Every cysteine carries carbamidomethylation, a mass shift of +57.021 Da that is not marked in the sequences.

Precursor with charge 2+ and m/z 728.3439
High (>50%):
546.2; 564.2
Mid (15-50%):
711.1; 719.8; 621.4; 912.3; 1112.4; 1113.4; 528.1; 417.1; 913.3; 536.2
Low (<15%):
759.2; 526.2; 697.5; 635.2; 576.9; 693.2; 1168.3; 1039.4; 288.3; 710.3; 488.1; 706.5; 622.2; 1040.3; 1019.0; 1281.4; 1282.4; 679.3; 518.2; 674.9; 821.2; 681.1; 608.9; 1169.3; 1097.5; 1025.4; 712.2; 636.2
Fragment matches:
288.3  y2
417.1  y3
488.1  y4
635.2  y5
912.3  y7
1025.4  y8
1112.4  y9
621.4  y10^2
821.2  b7
1039.4  b9
1168.3  b10
1281.4  b11
526.2  b5-H2O
913.3  y7 iso1
1169.3  b10 iso1
1282.4  b11 iso1
ID: DVESLNM[+31.9898]FAELR - 0.90
Mods: dioxidation on M7 | Calculated monoisotopic mass: 1454.6711 Da | Intensity explained: 31% | Bonds covered: 9 of 11 | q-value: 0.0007 | Source protein: Trehalose-6-phosphate hydrolase (treC, P28904) | Position in protein: 381-392 | Species: Escherichia coli | Order taken from the database: D1-V2, N6-M7

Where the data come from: The sample derives from Escherichia coli. Conditions of this sample: method: C18 nanoLC, Orbitrap Fusion Lumos, positive mode, DDA CID. Protein digestion was performed with trypsin. Method used for fragmentation: CID. Fragments were measured at unit resolution, so match them within 0.5 m/z.